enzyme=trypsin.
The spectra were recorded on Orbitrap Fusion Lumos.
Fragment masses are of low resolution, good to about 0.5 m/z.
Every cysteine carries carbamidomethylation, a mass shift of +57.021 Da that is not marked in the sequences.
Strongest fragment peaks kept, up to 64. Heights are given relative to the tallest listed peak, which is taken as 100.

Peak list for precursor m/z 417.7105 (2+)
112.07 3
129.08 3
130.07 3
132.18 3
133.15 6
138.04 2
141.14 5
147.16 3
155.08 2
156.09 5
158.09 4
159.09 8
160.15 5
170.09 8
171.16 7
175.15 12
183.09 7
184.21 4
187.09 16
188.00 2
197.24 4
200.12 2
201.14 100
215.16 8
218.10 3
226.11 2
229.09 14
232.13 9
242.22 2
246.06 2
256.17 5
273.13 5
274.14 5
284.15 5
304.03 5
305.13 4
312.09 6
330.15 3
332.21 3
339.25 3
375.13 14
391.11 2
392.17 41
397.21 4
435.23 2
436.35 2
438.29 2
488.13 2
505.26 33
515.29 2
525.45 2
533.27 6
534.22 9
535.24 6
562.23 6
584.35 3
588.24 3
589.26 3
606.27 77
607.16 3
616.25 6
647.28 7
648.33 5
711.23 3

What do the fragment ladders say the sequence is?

Precursor at m/z 417.7105 and 2+, hence neutral mass 833.406 Da.

y series, reading in from the C-terminus, initial value water plus a proton (19.018):
y1 175.15: +156.13 = R
y2 232.13: +56.98 = G
y3 392.17: +160.04 = C(+57.02)
y4 505.26: +113.09 = L/I
y5 606.27: +101.01 = T
What is left from the last y ion to MH+: 228.14 = a gap that could be D + L/I, or E + V, or M + P, or N + N

b series, reading in from the N-terminus, initial value a proton (1.007):
b2 229.09: +228.08 = a gap that could be D + L/I, or E + V, or M + P, or N + N
b3 330.15: +101.06 = T

That gives [228.08 Da]TLCGR; these steps do not settle the rest. Any L could be I.

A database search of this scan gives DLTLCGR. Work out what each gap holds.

DL weighs 228.111, for the gap of 228.08.
Total: 833.407 Da calculated, 833.406 Da from the precursor.

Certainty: very strong
Interpreted peaks: 175.15 y1 | 232.13 y2 | 392.17 y3 | 505.26 y4 | 606.27 y5 | 229.09 b2 | 330.15 b3 | 158.09 y1-17 | 375.13 y3-17 | 588.24 y5-18 | 589.26 y5-17 | 312.09 b3-18 | 201.14 a2 | 607.16 y5 iso1